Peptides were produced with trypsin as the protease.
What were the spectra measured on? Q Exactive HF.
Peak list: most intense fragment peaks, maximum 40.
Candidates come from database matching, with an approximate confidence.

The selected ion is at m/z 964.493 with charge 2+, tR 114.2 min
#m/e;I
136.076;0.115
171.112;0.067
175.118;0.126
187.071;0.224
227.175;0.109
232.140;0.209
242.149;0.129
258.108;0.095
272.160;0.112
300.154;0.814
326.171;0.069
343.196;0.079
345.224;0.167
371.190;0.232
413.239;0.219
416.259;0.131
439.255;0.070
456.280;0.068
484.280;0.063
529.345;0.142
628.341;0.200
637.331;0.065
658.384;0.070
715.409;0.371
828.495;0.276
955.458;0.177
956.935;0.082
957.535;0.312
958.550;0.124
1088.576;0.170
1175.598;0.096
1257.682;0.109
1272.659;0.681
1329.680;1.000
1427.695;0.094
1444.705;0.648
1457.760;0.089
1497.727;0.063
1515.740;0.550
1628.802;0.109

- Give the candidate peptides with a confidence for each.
  GEILADGPSMELGELALGR
Certainty: 0.99

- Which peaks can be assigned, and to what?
  171.112  LG internal
175.118  y1
187.071  b2
227.175  IL internal
232.140  y2
242.149  ALG internal
272.160  a3
300.154  b3
345.224  y3
371.190  GELA internal
413.239  b4
416.259  y4
456.280  a5
484.280  b5
529.345  y5
658.384  y6
715.409  y7
828.495  y8
957.535  y9
1088.576  y10
1175.598  y11
1272.659  y12
1329.680  y13
1444.705  y14
1497.727  y15-H2O
1515.740  y15

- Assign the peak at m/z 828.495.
  What appears at m/z 828.495 is y8, namely the last 8 residues (LGELALGR), charge 1+.